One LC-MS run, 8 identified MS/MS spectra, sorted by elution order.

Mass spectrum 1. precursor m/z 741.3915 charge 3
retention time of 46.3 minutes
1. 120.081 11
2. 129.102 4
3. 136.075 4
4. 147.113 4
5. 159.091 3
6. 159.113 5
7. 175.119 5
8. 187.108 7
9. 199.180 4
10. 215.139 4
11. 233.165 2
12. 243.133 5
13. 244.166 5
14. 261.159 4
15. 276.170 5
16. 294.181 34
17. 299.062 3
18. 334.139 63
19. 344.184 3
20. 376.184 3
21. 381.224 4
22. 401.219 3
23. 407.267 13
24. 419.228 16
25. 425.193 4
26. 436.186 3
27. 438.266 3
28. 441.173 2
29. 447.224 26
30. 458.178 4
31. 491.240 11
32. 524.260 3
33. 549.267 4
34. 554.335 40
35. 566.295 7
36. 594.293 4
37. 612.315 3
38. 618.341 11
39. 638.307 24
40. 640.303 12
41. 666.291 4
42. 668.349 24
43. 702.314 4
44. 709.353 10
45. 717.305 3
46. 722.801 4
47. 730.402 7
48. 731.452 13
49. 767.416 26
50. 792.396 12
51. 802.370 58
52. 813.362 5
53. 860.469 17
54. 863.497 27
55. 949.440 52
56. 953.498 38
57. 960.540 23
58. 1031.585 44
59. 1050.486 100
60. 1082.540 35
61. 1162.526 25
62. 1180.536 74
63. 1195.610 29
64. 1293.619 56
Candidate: LLQTLEGSGGAIEWVTWHPK
Probability correct: 0.90
Molecular formula: C103H156N26O29 | Theoretical neutral mass: 2221.1532 Da
Fragment matches: 129.102 y(1)-H2O, 147.113 y(1), 159.091 immonium W, 199.180 a(2), 244.166 y(2), 381.224 y(3), 438.266 b(4)-H2O, 668.349 y(5), 767.416 y(6), 953.498 y(7), 1082.540 y(8)

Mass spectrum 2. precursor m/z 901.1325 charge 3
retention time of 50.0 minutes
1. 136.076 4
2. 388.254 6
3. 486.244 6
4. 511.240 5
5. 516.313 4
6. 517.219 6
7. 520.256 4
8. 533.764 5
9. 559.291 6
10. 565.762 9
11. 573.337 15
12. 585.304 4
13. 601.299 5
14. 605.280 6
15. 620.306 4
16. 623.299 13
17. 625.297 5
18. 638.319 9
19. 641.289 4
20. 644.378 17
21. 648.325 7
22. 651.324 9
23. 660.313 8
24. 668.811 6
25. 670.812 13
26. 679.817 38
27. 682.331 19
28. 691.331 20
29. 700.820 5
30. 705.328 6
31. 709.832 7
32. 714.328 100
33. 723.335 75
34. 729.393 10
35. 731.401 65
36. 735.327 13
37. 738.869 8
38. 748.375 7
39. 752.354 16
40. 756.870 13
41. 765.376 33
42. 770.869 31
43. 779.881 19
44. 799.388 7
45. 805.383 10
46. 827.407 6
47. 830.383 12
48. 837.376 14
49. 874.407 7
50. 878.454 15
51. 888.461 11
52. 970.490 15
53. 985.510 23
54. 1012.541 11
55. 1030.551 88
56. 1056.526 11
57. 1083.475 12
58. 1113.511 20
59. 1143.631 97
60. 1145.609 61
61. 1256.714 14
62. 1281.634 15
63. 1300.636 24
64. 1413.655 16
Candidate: M(ox)PGLAHPHLC(cam)LDSILEGISAGGAAGLK
Probability correct: 0.99
Molecular formula: C117H193N33O36S2 | Theoretical neutral mass: 2700.3727 Da
Fragment matches: 388.254 y(4), 486.244 b(5), 516.313 y(6), 565.762 b(10)^2, 573.337 y(7), 605.280 b(6)-H2O, 623.299 b(6), 644.378 y(8), 670.812 b(12)-H2O^2, 679.817 b(12)^2, 714.328 b(13)-H2O^2, 723.335 b(13)^2, 731.401 y(9), 770.869 b(14)-H2O^2, 779.881 b(14)^2, 827.407 b(15)-H2O^2, 970.490 b(9), 1012.541 y(12)-H2O, 1030.551 y(12), 1143.631 y(13), 1256.714 y(14)

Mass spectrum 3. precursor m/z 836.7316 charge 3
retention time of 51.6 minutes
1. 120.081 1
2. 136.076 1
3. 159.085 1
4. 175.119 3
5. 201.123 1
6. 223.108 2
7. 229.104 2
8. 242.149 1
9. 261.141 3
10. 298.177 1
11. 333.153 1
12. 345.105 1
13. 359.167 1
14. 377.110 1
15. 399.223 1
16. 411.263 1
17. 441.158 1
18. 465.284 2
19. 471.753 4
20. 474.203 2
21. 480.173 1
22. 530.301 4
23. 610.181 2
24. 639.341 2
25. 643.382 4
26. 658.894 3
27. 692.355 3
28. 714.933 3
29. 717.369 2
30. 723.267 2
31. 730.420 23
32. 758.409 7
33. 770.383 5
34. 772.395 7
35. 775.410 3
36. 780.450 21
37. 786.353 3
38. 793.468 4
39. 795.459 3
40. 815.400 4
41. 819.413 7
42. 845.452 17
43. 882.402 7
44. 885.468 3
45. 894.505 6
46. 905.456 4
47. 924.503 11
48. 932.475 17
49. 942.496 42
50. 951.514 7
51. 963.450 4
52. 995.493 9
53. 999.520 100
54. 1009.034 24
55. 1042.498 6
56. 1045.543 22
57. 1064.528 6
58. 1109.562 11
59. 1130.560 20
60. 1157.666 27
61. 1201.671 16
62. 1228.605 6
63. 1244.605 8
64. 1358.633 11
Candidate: SYNDM(ox)LPSILNNMGPDSLNQLR
Probability correct: 0.99
Molecular formula: C105H170N30O37S2 | Theoretical neutral mass: 2507.1785 Da
Fragment matches: 136.076 immonium Y, 175.119 y(1), 201.123 SI internal, 223.108 a(2), 242.149 QL internal, 298.177 LPS internal, 377.110 NDM(ox) internal, 471.753 y(8)^2, 480.173 b(4), 530.301 y(4), 610.181 b(5)-NH3, 639.341 PSILNN internal, 643.382 y(5), 723.267 b(6)-NH3, 730.420 y(6), 815.400 prec-CH4SO^3, 845.452 y(7), 924.503 y(8)-H2O, 932.475 y(17)-H2O^2, 942.496 y(8), 999.520 y(9), 1130.560 y(10), 1244.605 y(11), 1358.633 y(12)

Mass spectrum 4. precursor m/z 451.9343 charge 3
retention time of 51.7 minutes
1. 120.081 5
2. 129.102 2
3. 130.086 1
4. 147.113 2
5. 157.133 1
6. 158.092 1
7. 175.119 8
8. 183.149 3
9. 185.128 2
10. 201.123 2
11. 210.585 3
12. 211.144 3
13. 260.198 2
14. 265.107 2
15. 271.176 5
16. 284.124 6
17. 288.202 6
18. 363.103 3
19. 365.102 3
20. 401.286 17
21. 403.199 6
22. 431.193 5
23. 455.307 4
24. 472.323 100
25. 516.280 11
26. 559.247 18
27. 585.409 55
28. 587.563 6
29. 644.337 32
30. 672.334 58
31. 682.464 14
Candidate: LPEGFAGPIALLR
Probability correct: 0.99
Molecular formula: C64H104N16O16 | Theoretical neutral mass: 1352.7816 Da
Fragment matches: 120.081 immonium F, 157.133 IA-CO internal, 158.092 y(1)-NH3, 175.119 y(1), 183.149 a(2), 185.128 IA internal, 211.144 b(2), 271.176 y(2)-NH3, 284.124 PEG internal, 288.202 y(2), 401.286 y(3), 431.193 PEGF internal, 472.323 y(4), 559.247 PEGFAG internal, 585.409 y(5), 644.337 a(7), 672.334 b(7), 682.464 y(6)

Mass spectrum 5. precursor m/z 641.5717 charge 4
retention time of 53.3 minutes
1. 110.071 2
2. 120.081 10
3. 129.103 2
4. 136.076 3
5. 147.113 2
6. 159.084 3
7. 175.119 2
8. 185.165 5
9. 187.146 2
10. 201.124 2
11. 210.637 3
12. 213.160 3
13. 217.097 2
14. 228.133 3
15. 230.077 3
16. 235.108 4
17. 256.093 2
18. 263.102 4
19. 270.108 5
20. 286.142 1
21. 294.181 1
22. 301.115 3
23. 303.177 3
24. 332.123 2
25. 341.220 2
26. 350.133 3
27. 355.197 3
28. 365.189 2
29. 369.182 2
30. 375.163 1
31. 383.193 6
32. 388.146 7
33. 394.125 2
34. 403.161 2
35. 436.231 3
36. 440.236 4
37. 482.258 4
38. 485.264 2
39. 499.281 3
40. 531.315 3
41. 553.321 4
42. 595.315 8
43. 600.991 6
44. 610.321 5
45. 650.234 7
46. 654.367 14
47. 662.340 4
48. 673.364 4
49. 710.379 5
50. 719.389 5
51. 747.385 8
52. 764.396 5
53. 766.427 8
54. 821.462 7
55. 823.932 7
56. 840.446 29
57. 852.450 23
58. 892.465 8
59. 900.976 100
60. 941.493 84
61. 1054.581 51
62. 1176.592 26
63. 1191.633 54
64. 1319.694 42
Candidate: FDSANDLPGDLVQHLTWTLHQR
Probability correct: 0.99
Molecular formula: C114H171N33O35 | Theoretical neutral mass: 2562.2615 Da
Fragment matches: 110.071 immonium H, 120.081 immonium F, 175.119 y(1), 185.165 LV-CO internal, 213.160 LV internal, 228.133 VQ internal, 230.077 ND internal, 235.108 a(2), 263.102 b(2), 270.108 PGD internal, 301.115 AND internal, 303.177 y(2), 332.123 b(3)-H2O, 341.220 LVQ internal, 350.133 b(3), 383.193 DLPG internal, 388.146 DSAN internal, 403.161 b(4)-H2O, 440.236 y(3), 482.258 PGDLV internal, 553.321 y(4), 600.991 y(15)^3, 610.321 PGDLVQ internal, 650.234 b(6), 654.367 y(5), 766.427 y(12)^2, 823.932 y(13)^2, 840.446 y(6), 852.450 y(14)^2, 892.465 y(15)-NH3^2, 900.976 y(15)^2, 941.493 y(7), 1054.581 y(8), 1191.633 y(9), 1319.694 y(10)

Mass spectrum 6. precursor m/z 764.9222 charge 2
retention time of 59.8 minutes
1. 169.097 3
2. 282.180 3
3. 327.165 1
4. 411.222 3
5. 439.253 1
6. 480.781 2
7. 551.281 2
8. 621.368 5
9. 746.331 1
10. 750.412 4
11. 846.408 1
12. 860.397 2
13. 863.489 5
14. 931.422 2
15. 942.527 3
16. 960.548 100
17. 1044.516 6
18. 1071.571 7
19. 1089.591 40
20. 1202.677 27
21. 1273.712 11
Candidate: GTPALEPLEVIFSR
Probability correct: 0.99
Molecular formula: C70H113N17O21 | Theoretical neutral mass: 1527.8297 Da
Fragment matches: 169.097 PA internal, 282.180 PAL internal, 327.165 b(4), 411.222 PALE internal, 439.253 PLEV internal, 480.781 y(8)^2, 551.281 b(6)-H2O, 621.368 y(5), 750.412 y(6), 863.489 y(7), 942.527 y(8)-H2O, 960.548 y(8), 1071.571 y(9)-H2O, 1089.591 y(9), 1202.677 y(10), 1273.712 y(11)

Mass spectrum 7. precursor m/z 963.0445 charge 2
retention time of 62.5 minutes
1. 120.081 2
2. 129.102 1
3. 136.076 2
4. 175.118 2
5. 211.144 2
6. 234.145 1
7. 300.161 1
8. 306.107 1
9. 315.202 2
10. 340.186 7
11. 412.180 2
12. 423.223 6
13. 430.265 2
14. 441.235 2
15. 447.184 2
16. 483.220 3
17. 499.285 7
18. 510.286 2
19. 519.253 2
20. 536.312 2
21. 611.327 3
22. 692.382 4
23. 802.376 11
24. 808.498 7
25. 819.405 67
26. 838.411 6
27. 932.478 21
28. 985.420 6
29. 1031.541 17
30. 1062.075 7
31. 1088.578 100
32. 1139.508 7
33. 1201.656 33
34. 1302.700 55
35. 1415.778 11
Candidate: LGLPELTLGVLPGFGGTQR
Probability correct: 0.90
Molecular formula: C88H145N23O25 | Theoretical neutral mass: 1924.0782 Da
Fragment matches: 120.081 immonium F, 175.118 y(1), 211.144 LP internal, 340.186 LPE internal, 510.286 b(5), 802.376 y(8)-NH3, 819.405 y(8), 932.478 y(9), 1031.541 y(10), 1088.578 y(11), 1201.656 y(12), 1302.700 y(13), 1415.778 y(14)

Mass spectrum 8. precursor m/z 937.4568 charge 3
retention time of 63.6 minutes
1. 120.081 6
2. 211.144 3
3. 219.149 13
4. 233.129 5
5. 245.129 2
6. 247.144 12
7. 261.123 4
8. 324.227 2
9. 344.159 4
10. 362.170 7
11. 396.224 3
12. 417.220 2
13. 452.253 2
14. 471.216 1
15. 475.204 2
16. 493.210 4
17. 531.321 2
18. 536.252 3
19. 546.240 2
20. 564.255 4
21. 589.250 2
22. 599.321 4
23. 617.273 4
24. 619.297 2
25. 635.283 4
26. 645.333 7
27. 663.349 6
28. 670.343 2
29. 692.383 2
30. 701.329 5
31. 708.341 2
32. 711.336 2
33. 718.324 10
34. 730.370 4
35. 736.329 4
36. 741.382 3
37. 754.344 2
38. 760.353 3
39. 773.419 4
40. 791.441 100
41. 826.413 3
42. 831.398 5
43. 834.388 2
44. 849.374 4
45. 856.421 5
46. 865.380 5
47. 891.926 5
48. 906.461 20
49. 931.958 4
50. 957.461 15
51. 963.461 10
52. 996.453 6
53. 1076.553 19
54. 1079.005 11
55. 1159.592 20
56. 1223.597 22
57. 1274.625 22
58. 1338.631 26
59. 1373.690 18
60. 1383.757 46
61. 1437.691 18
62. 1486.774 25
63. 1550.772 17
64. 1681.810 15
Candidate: VFFPYTMAATMLVDM(ox)GIDPYRIDK
Probability correct: 0.99
Molecular formula: C129H196N28O36S3 | Theoretical neutral mass: 2809.3529 Da
Fragment matches: 120.081 immonium F, 219.149 a(2), 233.129 PY-CO internal, 245.129 FP internal, 247.144 b(2), 261.123 PY internal, 344.159 PYT-H2O internal, 362.170 PYT internal, 396.224 y(6)^2, 417.220 PYR internal, 493.210 PYTM internal, 531.321 y(4), 635.283 PYTMAA internal, 645.333 PYRID internal, 773.419 y(6)-H2O, 791.441 y(6), 891.926 y(15)^2, 906.461 y(7), 957.461 b(8), 1076.553 y(9), 1079.005 y(19)^2, 1223.597 y(10), 1274.625 y(11)-CH4SO, 1338.631 y(11), 1373.690 b(12), 1437.691 y(12), 1486.774 y(13)-CH4SO, 1550.772 y(13), 1681.810 y(14)

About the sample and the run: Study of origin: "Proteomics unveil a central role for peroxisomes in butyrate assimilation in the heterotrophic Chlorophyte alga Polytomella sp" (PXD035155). The sample derives from Polytomella sp. SAG 198.80. Sample details: strain: SAG 198.80; material: cells; medium: HBP medium with butyrate (1 gC/L); time: exponential growth phase. The proteins were cleaved with trypsin. Run on Q Exactive HF.